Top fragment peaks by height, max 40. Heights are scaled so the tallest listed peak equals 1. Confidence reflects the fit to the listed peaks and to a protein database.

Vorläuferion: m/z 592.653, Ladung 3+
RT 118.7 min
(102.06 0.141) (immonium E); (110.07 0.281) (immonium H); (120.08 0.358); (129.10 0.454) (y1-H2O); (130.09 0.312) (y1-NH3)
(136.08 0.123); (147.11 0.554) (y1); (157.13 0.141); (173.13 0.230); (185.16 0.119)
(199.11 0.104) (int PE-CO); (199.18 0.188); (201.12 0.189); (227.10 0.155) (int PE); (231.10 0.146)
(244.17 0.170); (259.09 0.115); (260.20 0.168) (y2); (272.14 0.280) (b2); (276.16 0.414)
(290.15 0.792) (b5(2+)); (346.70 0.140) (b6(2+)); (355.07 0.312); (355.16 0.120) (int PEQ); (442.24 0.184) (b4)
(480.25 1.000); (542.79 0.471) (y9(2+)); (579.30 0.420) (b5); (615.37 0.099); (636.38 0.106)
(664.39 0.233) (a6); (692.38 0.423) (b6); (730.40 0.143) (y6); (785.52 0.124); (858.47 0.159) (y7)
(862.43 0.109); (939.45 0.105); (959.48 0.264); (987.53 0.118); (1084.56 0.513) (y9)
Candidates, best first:
* RN[+0.9840]GLHLPEQVQNEIK - 0.99
Formula: C76H126N24O25; Explained intensity: 58%; Backbone bonds with an ion: 8 of 14; Protein's organism: Homo sapiens

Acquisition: The sample derives from Homo sapiens. Sample details: method: Q Exactive, LC-MS/MS. Digestion enzyme: trypsin. Frag. method: HCD.